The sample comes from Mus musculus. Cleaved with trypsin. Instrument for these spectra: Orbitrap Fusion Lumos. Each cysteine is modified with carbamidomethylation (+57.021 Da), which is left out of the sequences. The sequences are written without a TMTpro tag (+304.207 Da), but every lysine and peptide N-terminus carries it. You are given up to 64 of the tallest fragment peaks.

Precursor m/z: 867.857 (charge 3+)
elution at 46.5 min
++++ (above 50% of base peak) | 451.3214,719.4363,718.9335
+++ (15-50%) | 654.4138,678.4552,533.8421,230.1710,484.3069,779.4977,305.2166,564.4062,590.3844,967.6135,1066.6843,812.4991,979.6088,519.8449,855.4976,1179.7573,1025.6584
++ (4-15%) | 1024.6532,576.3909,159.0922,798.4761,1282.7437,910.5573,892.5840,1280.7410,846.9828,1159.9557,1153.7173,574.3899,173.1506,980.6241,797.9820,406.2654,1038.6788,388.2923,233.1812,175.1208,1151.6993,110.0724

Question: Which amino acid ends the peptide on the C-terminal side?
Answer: Residue: lysine (K).

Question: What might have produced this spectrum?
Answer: TKEVIQEWSLTNIK, almost certain

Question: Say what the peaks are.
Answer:
mz,ion
159.0922,immonium W
305.2166,cleaved tag
406.2654,b1
451.3214,y1
484.3069,b3(2+)
533.8421,b4(2+)
564.4062,y2
590.3844,b5(2+)
654.4138,b6(2+)
678.4552,y3
718.9335,b7(2+)
719.4363,b7(2+) 13C
779.4977,y4
846.9828,b9-17(2+)
855.4976,b9(2+)
892.5840,y5
967.6135,b3
979.6088,y6
1038.6788,a4
1066.6843,b4
1179.7573,b5